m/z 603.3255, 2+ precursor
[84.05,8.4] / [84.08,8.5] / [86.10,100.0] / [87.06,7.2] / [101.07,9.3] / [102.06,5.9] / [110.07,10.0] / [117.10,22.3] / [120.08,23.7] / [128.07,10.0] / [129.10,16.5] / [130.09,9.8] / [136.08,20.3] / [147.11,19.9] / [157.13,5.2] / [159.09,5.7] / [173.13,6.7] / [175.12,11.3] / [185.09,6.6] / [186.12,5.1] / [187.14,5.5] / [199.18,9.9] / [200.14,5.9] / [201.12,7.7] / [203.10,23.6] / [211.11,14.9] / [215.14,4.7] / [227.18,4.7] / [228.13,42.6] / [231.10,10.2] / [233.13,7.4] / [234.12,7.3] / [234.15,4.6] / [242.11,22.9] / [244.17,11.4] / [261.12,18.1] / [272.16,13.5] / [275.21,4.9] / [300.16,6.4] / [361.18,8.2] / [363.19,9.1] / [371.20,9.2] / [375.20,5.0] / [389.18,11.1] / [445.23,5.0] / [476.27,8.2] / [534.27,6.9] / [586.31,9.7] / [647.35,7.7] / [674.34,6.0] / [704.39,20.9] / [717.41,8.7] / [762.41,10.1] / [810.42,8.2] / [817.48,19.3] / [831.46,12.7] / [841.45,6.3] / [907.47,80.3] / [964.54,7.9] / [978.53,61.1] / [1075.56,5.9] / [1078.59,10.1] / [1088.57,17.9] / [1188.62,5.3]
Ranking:
* VQFNLQLSEK (0.99)
Modified residues: none
Calculated monoisotopic mass: 1204.6452 Da
Error: -7.2 ppm
Bond coverage: 6 of 9
Annotated peaks:
immonium E-18 84.05
immonium K-17 84.08
immonium L/I 86.10
immonium N 87.06
immonium Q 101.07
immonium E 102.06
immonium F 120.08
y1-18 129.10
y1-17 130.09
y1 147.11
a2 200.14
b2-17 211.11
b2 228.13
y3 363.19
b3 375.20
y4 476.27
y5-18 586.31
y6 717.41
y7 831.46
y8 978.53
y9-18 1088.57

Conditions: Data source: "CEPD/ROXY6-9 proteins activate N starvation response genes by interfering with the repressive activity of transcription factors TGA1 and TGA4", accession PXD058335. Sampled organism(s): Arabidopsis thaliana. Sample details: strain: Col-0; material: root; treatment: biotin 150 µM, 1 h; extract: streptavidin pull-down of biotinylated proteins. enzyme=trypsin. The instrument was Q Exactive HF. Note that fragments of known charge are reported as if singly charged.